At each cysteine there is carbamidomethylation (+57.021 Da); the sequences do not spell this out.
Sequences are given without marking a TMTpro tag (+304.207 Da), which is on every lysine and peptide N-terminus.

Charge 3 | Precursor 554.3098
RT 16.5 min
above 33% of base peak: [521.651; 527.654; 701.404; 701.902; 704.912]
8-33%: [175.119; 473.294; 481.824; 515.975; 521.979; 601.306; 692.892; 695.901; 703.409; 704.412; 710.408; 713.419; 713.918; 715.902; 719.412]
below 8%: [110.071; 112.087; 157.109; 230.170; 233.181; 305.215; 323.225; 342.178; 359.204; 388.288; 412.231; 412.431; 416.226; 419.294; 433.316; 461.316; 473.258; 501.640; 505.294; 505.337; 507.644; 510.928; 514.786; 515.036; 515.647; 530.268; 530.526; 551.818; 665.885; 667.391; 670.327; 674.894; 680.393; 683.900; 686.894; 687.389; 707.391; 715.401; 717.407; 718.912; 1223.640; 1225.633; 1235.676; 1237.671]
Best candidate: RKS(ph)AGGGPSR
Posterior probability: 99%
Next best: none in contention
Chemical formula: C54[13C]14H120N19[15N]4O22P | Matched intensity: 26% | Backbone bonds with an ion: 6 of 9 | Protein match: E3 ubiquitin-protein ligase UHRF1 (UHRF1, Q96T88) | Location: 649-658 | Species: Homo sapiens | Neutral mass: 1659.908 Da
Annotated peaks: imm(R-NH3) at 112.087 | y1-H2O+ at 157.109 | y1+ at 175.119 | cleaved tag at 305.215 | y3-NH3+ at 342.178 | y3+ at 359.204 | y4+ at 416.226 | b1+ at 461.316 | b3-H3PO4++ at 481.824 | parent-H3PO4+++ at 521.651 | y6+ at 530.268 | y9-H3PO4++ at 551.818 | y7+ at 601.306 | y8-H3PO4+ at 670.327

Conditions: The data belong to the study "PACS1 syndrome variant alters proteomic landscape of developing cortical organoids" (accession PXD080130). The sample analysed here came from Homo sapiens. Sample conditions: material: cortical organoids. The protein sample was treated with trypsin for digestion. These are HCD spectra acquired on Orbitrap Fusion Lumos.